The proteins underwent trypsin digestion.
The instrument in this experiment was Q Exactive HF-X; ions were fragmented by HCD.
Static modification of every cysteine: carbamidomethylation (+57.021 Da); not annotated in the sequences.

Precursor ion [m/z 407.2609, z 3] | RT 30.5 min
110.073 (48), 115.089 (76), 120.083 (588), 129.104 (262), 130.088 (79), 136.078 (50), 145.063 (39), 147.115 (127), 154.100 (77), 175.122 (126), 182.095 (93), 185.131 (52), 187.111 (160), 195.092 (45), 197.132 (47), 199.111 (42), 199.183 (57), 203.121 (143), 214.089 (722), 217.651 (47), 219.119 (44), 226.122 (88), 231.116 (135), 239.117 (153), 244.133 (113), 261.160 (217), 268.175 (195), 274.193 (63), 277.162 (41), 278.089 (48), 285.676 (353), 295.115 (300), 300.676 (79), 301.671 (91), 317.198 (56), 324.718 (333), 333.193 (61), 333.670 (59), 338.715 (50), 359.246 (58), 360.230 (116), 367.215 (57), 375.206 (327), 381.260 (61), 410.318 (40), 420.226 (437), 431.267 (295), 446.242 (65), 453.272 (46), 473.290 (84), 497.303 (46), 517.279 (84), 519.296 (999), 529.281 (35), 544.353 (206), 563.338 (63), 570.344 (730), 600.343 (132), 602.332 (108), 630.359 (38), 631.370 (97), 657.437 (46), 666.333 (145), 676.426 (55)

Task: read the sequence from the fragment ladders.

The 3+ precursor ion, m/z 407.2609, has neutral mass 1218.761 Da.

We read the y series from the C-terminus, starting from water plus a proton (19.018):
y1 147.115: +128.097 = K
y2 261.160: +114.045 = N
y3 360.230: +99.070 = V
y4 431.267: +71.037 = A
y5 544.353: +113.086 = L/I
y6 657.437: +113.084 = L/I
From the last y ion to the whole peptide (MH+): 562.33 = a gap (residues unknown)

b series | from N-terminus | start H+ (1.007):
b2 239.117: +238.110 = a gap that may be H + T (this step gives no order)
b3 367.215: +128.098 = K
b5 563.338: +196.123 = a gap that may be P + V (this step gives no order)
b6 676.426: +113.088 = L/I

What the steps support is <gap 238.110>K<gap 196.123>LLAVNK; they leave the rest open. L stands for leucine or isoleucine, which have the same mass.

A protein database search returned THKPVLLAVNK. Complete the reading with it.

TH accounts for the 238.110 gap (calc. 238.107).
PV accounts for the 196.123 gap (calc. 196.121).
Calculated mass 1218.745 Da; observed 1218.761 Da.

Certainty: very strong
Peaks accounted for: H immonium = 110.073, y1-H2O = 129.104, y1-NH3 = 130.088, y1 = 147.115, b2 = 239.117, y2-NH3 = 244.133, y2 = 261.160, b6^2 = 338.715, y3 = 360.230, b3 = 367.215, y4 = 431.267, y5 = 544.353, b5 = 563.338, y6 = 657.437, b6 = 676.426
Probable co-eluting peptide: FM[Oxidation]VSTGR, 2+, precursor 407.21. Ions: y1 = 175.122, b2 = 295.115, y3 = 333.193, y4 = 420.226, y5 = 519.296, y6 = 666.333